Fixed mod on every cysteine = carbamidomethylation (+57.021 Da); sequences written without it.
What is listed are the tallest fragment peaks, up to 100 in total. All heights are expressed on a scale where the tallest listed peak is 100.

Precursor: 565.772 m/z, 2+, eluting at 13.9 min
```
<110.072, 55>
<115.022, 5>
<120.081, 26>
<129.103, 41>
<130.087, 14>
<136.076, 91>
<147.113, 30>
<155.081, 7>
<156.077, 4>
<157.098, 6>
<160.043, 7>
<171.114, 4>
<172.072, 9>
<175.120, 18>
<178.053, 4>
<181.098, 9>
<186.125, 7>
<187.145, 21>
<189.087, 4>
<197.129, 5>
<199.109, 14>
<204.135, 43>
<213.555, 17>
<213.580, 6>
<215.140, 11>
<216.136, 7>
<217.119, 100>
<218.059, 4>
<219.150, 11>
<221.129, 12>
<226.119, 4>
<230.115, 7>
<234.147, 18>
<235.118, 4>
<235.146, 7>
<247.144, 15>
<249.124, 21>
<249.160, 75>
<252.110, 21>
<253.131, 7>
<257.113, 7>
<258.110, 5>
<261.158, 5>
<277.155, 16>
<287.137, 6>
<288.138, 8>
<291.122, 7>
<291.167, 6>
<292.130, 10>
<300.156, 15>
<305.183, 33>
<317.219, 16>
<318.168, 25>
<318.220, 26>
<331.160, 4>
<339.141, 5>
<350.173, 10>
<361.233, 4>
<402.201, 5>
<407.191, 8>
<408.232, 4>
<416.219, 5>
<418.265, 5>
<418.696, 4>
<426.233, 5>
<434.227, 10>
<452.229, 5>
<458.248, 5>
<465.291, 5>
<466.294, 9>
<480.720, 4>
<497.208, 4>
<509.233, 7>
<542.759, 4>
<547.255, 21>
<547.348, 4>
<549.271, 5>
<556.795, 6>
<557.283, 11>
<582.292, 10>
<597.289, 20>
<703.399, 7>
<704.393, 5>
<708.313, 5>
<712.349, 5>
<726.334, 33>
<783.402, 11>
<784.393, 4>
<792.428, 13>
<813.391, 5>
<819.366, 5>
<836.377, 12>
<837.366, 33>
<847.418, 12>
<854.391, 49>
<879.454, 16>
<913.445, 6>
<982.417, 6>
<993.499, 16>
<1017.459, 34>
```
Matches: {"IYQEYETGK": "99%"}
PTMs: none | Chemical formula: C51H75N11O18 | Theoretical neutral mass: 1129.5292 Da | Explained intensity: 39% | Peptide ends: one end was not made by the enzyme | Residues the ladder does not order: none
Fragment annotation: 147.113 y1, 204.135 y2, 305.183 y3, 434.227 y4, 597.289 y5, 726.334 y6, 854.391 y7, 1017.459 y8, 509.233 y8++, 277.155 b2, 129.103 y1-H2O, 130.087 y1-NH3, 186.125 y2-H2O, 416.219 y4-H2O, 836.377 y7-H2O, 837.366 y7-NH3, 418.696 y7-H2O++, 249.160 a2, 136.076 imm(Y)

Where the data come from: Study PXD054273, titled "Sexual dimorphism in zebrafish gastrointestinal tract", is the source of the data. Source species: Danio rerio. Sample details: material: gastrointestinal tract. Protein digestion was performed with trypsin. Which instrument and fragmentation? Q Exactive HF and HCD.